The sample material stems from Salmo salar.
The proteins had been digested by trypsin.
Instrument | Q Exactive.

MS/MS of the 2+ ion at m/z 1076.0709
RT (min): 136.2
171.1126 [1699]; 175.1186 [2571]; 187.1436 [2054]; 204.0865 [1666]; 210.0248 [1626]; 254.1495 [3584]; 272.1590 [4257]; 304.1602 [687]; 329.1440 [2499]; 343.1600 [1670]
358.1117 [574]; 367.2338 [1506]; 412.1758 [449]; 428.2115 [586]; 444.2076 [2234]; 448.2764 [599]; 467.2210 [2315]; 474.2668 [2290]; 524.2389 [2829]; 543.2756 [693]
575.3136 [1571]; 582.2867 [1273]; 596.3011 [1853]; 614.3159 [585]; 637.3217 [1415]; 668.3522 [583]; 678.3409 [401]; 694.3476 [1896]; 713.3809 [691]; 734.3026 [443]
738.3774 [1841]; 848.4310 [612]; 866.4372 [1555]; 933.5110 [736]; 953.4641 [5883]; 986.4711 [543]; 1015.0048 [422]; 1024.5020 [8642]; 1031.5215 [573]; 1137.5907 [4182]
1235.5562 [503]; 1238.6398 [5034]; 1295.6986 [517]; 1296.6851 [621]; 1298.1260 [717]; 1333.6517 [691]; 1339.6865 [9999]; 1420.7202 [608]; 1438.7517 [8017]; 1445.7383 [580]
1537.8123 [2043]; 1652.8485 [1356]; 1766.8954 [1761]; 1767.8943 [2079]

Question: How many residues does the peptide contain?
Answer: Its length is 20 residues.

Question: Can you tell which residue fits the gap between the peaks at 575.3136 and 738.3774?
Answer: The residue matching the gap of 163.0638 is tyrosine (Y), residue mass 163.0633.

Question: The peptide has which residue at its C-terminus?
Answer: It is arginine (R).

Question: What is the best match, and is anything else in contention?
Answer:
#1 AVTINDVVTTLASQYTGLER (confidence 99%)

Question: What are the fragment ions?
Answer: 171.1126 is b2+, 175.1186 is y1+, 254.1495 is b3-H2O+, 272.1590 is b3+, 304.1602 is y2+, 329.1440 is internal NDV, 343.1600 is internal IND, 367.2338 is b4-H2O+, 428.2115 is internal NDVV, 444.2076 is internal TIND, 474.2668 is y4+, 575.3136 is y5+, 596.3011 is b6-H2O+, 614.3159 is b6+, 713.3809 is b7+, 738.3774 is y6+, 848.4310 is y7-H2O+, 866.4372 is y7+, 953.4641 is y8+, 1024.5020 is y9+, 1137.5907 is y10+, 1238.6398 is y11+, 1339.6865 is y12+, 1438.7517 is y13+, 1537.8123 is y14+, 1652.8485 is y15+, 1766.8954 is y16+, 1767.8943 is y16+ 13C

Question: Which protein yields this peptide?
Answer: Complement C3 isoform X1 (LOC106564830, A0A1S3L7F1), residues 664 to 683.

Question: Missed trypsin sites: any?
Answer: No missed cleavages.